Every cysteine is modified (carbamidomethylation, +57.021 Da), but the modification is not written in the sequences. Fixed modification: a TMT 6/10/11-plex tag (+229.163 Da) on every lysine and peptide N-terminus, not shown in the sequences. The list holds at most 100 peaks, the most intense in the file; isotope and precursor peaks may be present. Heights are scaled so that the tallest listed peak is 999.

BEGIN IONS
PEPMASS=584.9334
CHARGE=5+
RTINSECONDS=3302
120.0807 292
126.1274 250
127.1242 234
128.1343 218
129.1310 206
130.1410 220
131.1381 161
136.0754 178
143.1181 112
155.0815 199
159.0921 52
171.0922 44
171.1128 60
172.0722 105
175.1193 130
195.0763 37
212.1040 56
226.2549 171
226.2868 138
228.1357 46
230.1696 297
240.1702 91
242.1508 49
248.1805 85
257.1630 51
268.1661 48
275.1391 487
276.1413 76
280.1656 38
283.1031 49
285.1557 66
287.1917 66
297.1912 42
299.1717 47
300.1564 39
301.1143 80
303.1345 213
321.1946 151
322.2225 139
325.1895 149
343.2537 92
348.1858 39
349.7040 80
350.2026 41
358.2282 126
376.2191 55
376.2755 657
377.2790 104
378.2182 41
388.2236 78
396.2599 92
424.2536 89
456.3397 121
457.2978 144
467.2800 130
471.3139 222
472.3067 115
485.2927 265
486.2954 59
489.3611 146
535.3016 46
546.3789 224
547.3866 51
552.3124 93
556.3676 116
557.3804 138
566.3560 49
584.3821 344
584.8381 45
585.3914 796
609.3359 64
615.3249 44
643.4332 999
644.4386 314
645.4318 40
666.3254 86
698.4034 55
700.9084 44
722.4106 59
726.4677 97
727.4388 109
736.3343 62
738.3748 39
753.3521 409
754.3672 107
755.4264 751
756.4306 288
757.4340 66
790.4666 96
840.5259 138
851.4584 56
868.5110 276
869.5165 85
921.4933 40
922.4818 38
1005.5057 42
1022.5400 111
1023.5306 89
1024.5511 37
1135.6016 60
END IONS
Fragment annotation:
| m/z | ion |
|---|---|
| 126.1274 | reporter ion |
| 127.1242 | reporter ion |
| 128.1343 | reporter ion |
| 129.1310 | reporter ion |
| 130.1410 | reporter ion |
| 131.1381 | reporter ion |
| 172.0722 | GGG internal |
| 228.1357 | GGL internal |
| 230.1696 | cleaved tag |
| 268.1661 | GLP internal |
| 283.1031 | EGN-H2O internal |
| 285.1557 | GVQ internal |
| 287.1917 | b1 |
| 299.1717 | QGL internal |
| 300.1564 | GLE internal |
| 301.1143 | EGN internal |
| 322.2225 | y4++ |
| 325.1895 | GGLP internal |
| 376.2755 | y1 |
| 377.2790 | y1 M+1 |
| 424.2536 | PGIGV internal |
| 457.2978 | a3 |
| 467.2800 | b3-H2O |
| 485.2927 | b3 |
| 486.2954 | b3 M+1 |
| 489.3611 | y2 |
| 546.3789 | y3 |
| 547.3866 | y3 M+1 |
| 552.3124 | PGIGVQ internal |
| 566.3560 | b4-H2O |
| 643.4332 | y4 |
| 644.4386 | y4 M+1 |
| 698.4034 | b6 |
| 726.4677 | y5-CH4SO |
| 755.4264 | b7 |
| 756.4306 | b7 M+1 |
| 757.4340 | b7 M+2 |
| 790.4666 | y5 |
| 868.5110 | b8 |
| 869.5165 | b8 M+1 |
Peptide call: GPTVGGGLPGIGVQGLEGNLQM[Oxidation]PGIK, strong, 90%
PTMs: oxidation on M22; Calculated monoisotopic mass: 2919.6258 Da; Error: +1.7 ppm; Bonds covered: 10 of 25

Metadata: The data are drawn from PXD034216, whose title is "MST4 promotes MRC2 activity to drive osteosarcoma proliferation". The sample derives from Homo sapiens. Digestion: trypsin. For these measurements the instrument was Orbitrap Fusion and fragmentation was done by HCD.